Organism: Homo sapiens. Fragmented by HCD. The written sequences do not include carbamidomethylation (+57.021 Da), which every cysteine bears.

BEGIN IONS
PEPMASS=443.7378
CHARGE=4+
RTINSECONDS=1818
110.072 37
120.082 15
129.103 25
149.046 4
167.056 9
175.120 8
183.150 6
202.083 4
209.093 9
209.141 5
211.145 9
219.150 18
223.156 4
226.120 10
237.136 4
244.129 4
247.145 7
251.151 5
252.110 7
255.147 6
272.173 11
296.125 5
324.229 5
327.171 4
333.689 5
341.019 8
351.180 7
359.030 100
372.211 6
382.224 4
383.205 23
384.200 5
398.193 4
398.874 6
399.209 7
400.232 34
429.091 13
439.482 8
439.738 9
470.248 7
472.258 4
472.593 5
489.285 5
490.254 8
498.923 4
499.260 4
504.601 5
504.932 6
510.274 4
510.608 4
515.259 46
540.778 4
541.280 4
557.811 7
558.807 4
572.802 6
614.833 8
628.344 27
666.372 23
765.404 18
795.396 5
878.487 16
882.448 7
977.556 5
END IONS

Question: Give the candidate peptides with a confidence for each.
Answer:
1) DKNSVNHVIHIDQPR - 98%

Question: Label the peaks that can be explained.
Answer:
175.12 y1
272.17 y2
400.23 y3
515.26 y4
628.34 y5
765.40 y6
383.21 y6²⁺
878.49 y7
977.56 y8
489.29 y8²⁺
557.81 y9²⁺
372.21 y9³⁺
614.83 y10²⁺
472.26 y12³⁺
510.27 y13³⁺
244.13 b2
398.19 b7²⁺
572.80 b10²⁺
255.15 y2-NH3
382.22 y3-H2O
226.12 b2-H2O
439.48 precursor-NH3⁴⁺
202.08 internal NS
209.14 internal HV-CO
223.16 internal IH-CO
237.14 internal HV
251.15 internal IH
252.11 internal NH
351.18 internal VNH
110.07 immonium H
472.59 y12³⁺ M+1
510.61 y13³⁺ M+1

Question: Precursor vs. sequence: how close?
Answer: Compared with the calculated m/z (443.7354), the error amounts to +5.4 ppm.

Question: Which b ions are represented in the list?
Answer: b2, b7 and b10.

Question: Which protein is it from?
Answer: Neprilysin (MME, P08473), residues 209 to 223.